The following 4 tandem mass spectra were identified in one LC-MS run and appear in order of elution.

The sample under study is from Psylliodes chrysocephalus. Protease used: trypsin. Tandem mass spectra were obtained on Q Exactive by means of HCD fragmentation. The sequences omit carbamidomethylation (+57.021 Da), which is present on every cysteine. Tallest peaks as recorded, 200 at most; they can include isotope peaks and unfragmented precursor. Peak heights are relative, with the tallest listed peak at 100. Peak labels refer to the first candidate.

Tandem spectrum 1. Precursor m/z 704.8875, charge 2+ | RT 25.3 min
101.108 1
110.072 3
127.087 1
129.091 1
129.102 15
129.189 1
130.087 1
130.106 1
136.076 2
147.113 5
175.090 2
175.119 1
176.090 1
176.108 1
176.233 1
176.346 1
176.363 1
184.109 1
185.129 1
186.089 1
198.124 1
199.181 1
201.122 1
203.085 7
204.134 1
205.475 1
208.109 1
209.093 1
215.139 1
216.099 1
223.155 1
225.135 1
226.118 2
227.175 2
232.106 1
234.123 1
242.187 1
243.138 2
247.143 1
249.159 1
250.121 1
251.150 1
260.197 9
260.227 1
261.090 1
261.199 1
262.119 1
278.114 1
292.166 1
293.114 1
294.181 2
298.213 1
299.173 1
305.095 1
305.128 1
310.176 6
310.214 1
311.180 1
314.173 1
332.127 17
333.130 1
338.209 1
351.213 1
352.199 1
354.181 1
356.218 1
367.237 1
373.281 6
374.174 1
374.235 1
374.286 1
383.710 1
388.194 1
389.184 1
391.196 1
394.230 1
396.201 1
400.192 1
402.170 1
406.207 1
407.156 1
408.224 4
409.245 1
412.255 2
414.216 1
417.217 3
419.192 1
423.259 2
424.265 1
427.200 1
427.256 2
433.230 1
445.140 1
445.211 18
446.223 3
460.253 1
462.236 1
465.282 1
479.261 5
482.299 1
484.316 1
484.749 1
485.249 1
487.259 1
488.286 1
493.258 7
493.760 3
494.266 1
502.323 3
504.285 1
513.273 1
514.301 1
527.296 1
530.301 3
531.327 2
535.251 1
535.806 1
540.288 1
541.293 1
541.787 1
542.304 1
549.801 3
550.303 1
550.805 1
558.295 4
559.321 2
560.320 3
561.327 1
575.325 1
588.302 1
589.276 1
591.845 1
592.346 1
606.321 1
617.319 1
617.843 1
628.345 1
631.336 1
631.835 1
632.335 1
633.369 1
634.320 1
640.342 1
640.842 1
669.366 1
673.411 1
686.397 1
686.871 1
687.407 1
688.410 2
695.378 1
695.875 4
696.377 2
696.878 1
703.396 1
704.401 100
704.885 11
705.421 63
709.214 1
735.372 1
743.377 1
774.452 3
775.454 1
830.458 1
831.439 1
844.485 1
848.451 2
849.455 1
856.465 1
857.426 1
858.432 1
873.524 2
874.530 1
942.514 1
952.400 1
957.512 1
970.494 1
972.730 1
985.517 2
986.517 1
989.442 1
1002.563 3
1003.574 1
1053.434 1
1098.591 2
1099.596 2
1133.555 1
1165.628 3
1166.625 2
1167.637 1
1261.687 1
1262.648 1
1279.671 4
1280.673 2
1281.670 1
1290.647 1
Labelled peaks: y1 at 147.11, y2 at 310.18, y3 at 423.26, y4 at 560.32, y5 at 673.41, y6 at 774.45, y7 at 873.52, y8 at 1002.56, y9 at 1165.63, y10 at 1279.67, y10++ at 640.34, b3 at 406.21, b4 at 535.25, b5 at 634.32, b6 at 735.37, b7 at 848.45, b8 at 985.52, b8++ at 493.26, b9 at 1098.59, b9++ at 549.80, b10++ at 631.34, y1-H2O at 129.10, y1-NH3 at 130.09, y2-H2O at 292.17, y10-NH3 at 1262.65, b2-H2O at 225.14, b2-NH3 at 226.12, b3-H2O at 388.19, b3-NH3 at 389.18, b8-NH3++ at 484.75, b9-NH3++ at 541.29, a1 at 101.11, a5 at 606.32, a8 at 957.51, precursor-H2O++ at 695.38, precursor-NH3++ at 695.88, int(TIH) at 352.20, int(NYE) at 407.16, int(HLY) at 414.22, int(TIHL) at 465.28, int(IHLY) at 527.30, imm(H) at 110.07, imm(Y) at 136.08, y1-H2O isotope at 130.11, y2 isotope at 311.18, y3 isotope at 424.27, b8-NH3++ isotope at 485.25, b8++ isotope at 493.76, b9++ isotope at 550.30, b9++ 2nd isotope at 550.81, y4 isotope at 561.33, b10++ isotope at 631.84, b10++ 2nd isotope at 632.34, y10++ isotope at 640.84, precursor-NH3++ isotope at 696.38, precursor-NH3++ 2nd isotope at 696.88, y6 isotope at 775.45, b7 isotope at 849.46, y7 isotope at 874.53, b8 isotope at 986.52, y8 isotope at 1003.57, b9 isotope at 1099.60, y9 isotope at 1166.63, y9 2nd isotope at 1167.64, y10 isotope at 1280.67, y10 2nd isotope at 1281.67
Putative peptide: KNYEVTIHLYK as its M+1 isotope
Certainty: 99%

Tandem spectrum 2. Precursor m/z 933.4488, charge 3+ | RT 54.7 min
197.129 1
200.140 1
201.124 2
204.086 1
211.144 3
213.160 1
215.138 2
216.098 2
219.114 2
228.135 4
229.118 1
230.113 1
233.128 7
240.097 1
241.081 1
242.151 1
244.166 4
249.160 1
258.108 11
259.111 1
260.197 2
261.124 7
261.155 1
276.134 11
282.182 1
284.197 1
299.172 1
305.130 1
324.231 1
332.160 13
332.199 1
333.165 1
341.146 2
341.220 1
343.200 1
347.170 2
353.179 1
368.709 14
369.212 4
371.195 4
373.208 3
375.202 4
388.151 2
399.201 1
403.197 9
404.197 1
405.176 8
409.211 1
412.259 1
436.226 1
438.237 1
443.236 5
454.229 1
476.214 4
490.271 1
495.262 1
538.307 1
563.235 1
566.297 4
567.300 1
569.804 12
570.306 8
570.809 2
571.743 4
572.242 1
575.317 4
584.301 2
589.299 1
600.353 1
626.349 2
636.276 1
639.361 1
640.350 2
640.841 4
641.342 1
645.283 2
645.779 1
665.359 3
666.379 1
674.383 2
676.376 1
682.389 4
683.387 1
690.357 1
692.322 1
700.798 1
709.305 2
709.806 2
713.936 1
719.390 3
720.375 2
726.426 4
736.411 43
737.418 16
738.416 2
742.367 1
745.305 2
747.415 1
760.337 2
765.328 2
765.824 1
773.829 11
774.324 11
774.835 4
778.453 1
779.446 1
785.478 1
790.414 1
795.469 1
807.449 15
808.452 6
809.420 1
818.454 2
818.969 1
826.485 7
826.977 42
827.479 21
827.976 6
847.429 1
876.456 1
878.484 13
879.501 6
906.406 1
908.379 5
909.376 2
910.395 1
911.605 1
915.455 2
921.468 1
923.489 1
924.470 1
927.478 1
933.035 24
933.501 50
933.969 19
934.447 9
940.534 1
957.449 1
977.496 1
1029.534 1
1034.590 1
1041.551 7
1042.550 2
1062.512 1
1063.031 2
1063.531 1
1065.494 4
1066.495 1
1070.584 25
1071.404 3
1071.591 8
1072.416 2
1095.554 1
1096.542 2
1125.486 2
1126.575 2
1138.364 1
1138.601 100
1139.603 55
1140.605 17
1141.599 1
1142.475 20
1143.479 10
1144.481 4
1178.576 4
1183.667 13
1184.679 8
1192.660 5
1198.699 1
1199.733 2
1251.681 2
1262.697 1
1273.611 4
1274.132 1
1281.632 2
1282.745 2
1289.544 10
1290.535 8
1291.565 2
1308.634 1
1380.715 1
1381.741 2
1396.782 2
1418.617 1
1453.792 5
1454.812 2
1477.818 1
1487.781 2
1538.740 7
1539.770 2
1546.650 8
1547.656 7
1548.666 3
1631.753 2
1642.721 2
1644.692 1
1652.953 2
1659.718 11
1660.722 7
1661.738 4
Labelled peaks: y4 at 443.24, y6 at 639.36, y7 at 736.41, y7++ at 368.71, y8 at 807.45, y9 at 878.48, y10 at 1041.55, y11 at 1138.60, y11++ at 569.80, y12 at 1251.68, y12++ at 626.35, y13 at 1380.72, b4++ at 230.11, b7 at 745.31, b8 at 908.38, b10 at 1142.48, b10++ at 571.74, b11 at 1289.54, b11++ at 645.28, b12++ at 709.31, b13 at 1546.65, b13++ at 773.83, b14 at 1659.72, y7-NH3 at 719.39, y8-NH3 at 790.41, b10-NH3++ at 563.24, b11-H2O++ at 636.28, b12-NH3++ at 700.80, b14-NH3 at 1642.72, int(PV) at 197.13, int(IP) at 211.14, int(AF) at 219.11, int(PY-CO) at 233.13, int(QE-H2O) at 240.10, int(QE) at 258.11, int(PY) at 261.12, int(FQ) at 276.13, int(PYA) at 332.16, int(AFQ) at 347.17, int(QEI-H2O) at 353.18, int(QEI) at 371.20, int(PYAA) at 403.20, int(FQE) at 405.18, int(AFQE) at 476.21, int(QE) isotope at 259.11, int(PYA) isotope at 333.17, y7++ isotope at 369.21, int(PYAA) isotope at 404.20, y11++ isotope at 570.31, y11++ 2nd isotope at 570.81, b10++ isotope at 572.24, b11++ isotope at 645.78, b12++ isotope at 709.81, y7 isotope at 737.42, y7 2nd isotope at 738.42, y8 isotope at 808.45, b8 isotope at 909.38, y10 isotope at 1042.55, y11 isotope at 1139.60, y11 2nd isotope at 1140.61, y11 3rd isotope at 1141.60, b10 isotope at 1143.48, b10 2nd isotope at 1144.48, b13 isotope at 1547.66, b13 2nd isotope at 1548.67, b14 isotope at 1660.72, b14 2nd isotope at 1661.74
Putative peptide: KSENGNDYYAFQEIPYAAPPVGPNR as its M+1 isotope
Certainty: 99%

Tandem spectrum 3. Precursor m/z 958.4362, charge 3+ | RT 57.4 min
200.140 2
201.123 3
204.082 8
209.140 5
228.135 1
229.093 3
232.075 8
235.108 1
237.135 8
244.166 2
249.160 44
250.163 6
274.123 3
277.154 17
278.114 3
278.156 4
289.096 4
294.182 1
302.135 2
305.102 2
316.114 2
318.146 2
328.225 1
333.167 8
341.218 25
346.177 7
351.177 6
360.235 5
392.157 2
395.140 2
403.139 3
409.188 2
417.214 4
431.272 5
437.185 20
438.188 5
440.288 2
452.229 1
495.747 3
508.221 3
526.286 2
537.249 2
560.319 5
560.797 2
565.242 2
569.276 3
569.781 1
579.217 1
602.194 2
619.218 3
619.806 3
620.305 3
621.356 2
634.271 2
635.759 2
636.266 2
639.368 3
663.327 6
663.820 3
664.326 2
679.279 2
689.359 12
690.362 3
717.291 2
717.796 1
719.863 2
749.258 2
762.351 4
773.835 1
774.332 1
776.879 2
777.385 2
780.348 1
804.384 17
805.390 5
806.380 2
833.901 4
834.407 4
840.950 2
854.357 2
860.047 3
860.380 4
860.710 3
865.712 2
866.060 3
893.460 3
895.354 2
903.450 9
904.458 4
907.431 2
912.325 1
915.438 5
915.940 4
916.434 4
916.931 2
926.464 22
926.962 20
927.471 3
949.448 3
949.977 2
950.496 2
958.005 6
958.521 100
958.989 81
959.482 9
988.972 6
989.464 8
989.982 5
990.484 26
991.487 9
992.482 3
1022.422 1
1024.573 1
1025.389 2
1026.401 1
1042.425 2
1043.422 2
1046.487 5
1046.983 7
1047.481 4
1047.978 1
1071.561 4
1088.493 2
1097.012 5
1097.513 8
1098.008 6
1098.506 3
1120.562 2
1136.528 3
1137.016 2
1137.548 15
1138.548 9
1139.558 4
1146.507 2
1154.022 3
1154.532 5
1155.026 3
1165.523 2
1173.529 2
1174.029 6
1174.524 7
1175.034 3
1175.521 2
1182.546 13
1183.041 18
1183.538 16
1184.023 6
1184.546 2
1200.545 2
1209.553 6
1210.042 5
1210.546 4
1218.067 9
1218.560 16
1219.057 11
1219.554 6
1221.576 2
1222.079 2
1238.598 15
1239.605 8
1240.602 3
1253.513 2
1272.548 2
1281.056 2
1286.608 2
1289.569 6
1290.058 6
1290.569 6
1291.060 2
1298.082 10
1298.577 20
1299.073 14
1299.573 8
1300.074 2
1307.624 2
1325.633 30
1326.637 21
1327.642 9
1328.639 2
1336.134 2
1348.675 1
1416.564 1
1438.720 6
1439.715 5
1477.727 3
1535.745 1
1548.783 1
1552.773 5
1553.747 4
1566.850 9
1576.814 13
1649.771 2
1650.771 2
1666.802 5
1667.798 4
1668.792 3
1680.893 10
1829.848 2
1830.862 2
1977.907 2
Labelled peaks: y3 at 360.24, y4 at 431.27, y5 at 560.32, y6 at 689.36, y7 at 804.38, y8 at 903.45, y8++ at 452.23, y9 at 990.48, y9++ at 495.75, y10 at 1137.55, y10++ at 569.28, y11 at 1238.60, y11++ at 619.81, y12 at 1325.63, y12++ at 663.33, y13 at 1438.72, y13++ at 719.86, y14 at 1552.77, y14++ at 776.88, y15 at 1666.80, y15++ at 833.90, y16 at 1829.85, y16++ at 915.44, y17++ at 988.97, y18++ at 1046.49, y19++ at 1097.01, y20++ at 1154.02, y21++ at 1182.55, y22++ at 1218.07, y23++ at 1298.08, b2 at 277.15, b3 at 437.19, b4 at 508.22, b5 at 565.24, b6 at 679.28, b8 at 895.35, b9 at 1042.43, y11-NH3 at 1221.58, y12-H2O at 1307.62, y14-NH3 at 1535.75, y15-NH3 at 1649.77, y19-NH3++ at 1088.49, y21-H2O++ at 1173.53, y21-NH3++ at 1174.03, y22-NH3++ at 1209.55, y23-NH3++ at 1289.57, b9-NH3 at 1025.39, b12-NH3 at 1416.56, a2 at 249.16, a3 at 409.19, a5 at 537.25, int(NL-CO) at 200.14, int(LS) at 201.12, int(CA-CO) at 204.08, int(NL) at 228.14, int(NN) at 229.09, int(CA) at 232.08, int(FS) at 235.11, int(LC) at 274.12, int(YN) at 278.11, int(CAG) at 289.10, int(SVD) at 302.14, int(YNN) at 392.16, int(CAGN) at 403.14, a2 isotope at 250.16, b2 isotope at 278.16, b3 isotope at 438.19, y10++ isotope at 569.78, y11++ isotope at 620.31, y6 isotope at 690.36, y14++ isotope at 777.39, y7 isotope at 805.39, y15++ isotope at 834.41, y8 isotope at 904.46, y16++ isotope at 915.94, y16++ 2nd isotope at 916.43, y16++ 3rd isotope at 916.93, y9 isotope at 991.49, y9 2nd isotope at 992.48, b9 isotope at 1043.42, y18++ isotope at 1046.98, y18++ 2nd isotope at 1047.48, y18++ 3rd isotope at 1047.98, y19++ isotope at 1097.51, y19++ 2nd isotope at 1098.01, y19++ 3rd isotope at 1098.51, y10 isotope at 1138.55, y10 2nd isotope at 1139.56, y20++ isotope at 1154.53, y20++ 2nd isotope at 1155.03, y21-NH3++ isotope at 1174.52, y21-NH3++ 2nd isotope at 1175.03, y21++ isotope at 1183.04, y21++ 2nd isotope at 1183.54, y22++ isotope at 1218.56, y22++ 2nd isotope at 1219.06, y22++ 3rd isotope at 1219.55, y11 isotope at 1239.61, y11 2nd isotope at 1240.60, y23++ isotope at 1298.58, y23++ 2nd isotope at 1299.07, y23++ 3rd isotope at 1299.57, y12 isotope at 1326.64, y12 2nd isotope at 1327.64, y12 3rd isotope at 1328.64, y13 isotope at 1439.72, y15-NH3 isotope at 1650.77, y15 isotope at 1667.80, y15 2nd isotope at 1668.79, y16 isotope at 1830.86
Putative peptide: YLCAGNTDFYNNLSTFSVDEEAGKR as its M+2 isotope
Certainty: 99%

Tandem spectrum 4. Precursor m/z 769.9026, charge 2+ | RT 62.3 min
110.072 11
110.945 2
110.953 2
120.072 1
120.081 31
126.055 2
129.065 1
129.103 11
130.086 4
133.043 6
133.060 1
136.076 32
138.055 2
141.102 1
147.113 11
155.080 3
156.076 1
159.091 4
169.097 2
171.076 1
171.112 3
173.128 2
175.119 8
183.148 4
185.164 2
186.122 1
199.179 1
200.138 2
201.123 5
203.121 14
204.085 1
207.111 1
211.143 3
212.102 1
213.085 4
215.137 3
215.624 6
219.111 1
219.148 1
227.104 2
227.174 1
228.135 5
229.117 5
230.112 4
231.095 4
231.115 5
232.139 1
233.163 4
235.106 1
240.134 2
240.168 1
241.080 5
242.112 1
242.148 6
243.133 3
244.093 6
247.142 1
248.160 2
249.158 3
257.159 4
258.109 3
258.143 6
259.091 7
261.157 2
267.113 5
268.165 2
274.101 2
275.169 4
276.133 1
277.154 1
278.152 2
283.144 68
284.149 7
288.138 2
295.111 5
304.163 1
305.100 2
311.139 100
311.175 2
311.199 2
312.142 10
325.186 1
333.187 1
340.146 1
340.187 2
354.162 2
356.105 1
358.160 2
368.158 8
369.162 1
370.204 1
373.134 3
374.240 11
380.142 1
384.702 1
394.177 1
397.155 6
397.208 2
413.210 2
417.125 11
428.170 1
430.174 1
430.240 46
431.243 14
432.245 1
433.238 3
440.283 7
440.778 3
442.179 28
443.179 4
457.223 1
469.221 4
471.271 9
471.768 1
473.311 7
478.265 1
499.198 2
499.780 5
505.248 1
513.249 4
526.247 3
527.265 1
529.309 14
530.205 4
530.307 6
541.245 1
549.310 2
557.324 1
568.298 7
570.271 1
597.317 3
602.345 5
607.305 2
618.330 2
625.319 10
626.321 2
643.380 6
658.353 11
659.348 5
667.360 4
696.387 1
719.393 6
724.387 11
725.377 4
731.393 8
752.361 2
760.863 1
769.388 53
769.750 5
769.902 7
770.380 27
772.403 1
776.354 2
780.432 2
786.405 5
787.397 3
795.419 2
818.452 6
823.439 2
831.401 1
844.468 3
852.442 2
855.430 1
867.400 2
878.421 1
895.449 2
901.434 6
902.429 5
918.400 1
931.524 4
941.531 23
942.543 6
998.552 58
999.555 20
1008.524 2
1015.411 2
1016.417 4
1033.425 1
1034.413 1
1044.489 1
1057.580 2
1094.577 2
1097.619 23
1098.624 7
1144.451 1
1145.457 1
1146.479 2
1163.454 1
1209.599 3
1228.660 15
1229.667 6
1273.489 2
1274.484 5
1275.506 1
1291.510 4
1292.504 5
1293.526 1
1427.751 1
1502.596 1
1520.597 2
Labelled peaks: y1 at 147.11, y2 at 275.17, y3 at 374.24, y4 at 473.31, y5 at 602.35, y6 at 731.39, y8 at 941.53, y8++ at 471.27, y9 at 998.55, y9++ at 499.78, y10 at 1097.62, y10++ at 549.31, y11 at 1228.66, b2 at 311.14, b3 at 442.18, b4 at 541.25, y1-H2O at 129.10, y1-NH3 at 130.09, y2-H2O at 257.16, y2-NH3 at 258.14, a2 at 283.14, precursor++ at 769.90, int(GP) at 155.08, int(PI-CO) at 183.15, int(VQ-CO) at 200.14, int(EV-CO) at 201.12, int(MV-CO) at 203.12, int(PI) at 211.14, int(IE-CO) at 215.14, int(VQ) at 228.14, int(EV) at 229.12, int(EE-CO) at 231.10, int(MV) at 231.12, int(EE-H2O) at 241.08, int(IE) at 243.13, int(EE) at 259.09, int(GPI) at 268.17, int(MVG) at 288.14, int(YM) at 295.11, int(PIE) at 340.19, int(EEV) at 358.16, int(YMV) at 394.18, int(GPIE) at 397.21, int(PIEEV) at 568.30, imm(F) at 120.08, imm(Y) at 136.08, a2 isotope at 284.15, b2 isotope at 312.14, b3 isotope at 443.18, y8++ isotope at 471.77, y9 isotope at 999.56, y10 isotope at 1098.62, y11 isotope at 1229.67
Putative peptide: FYMVGPIEEVVQK
Certainty: 99%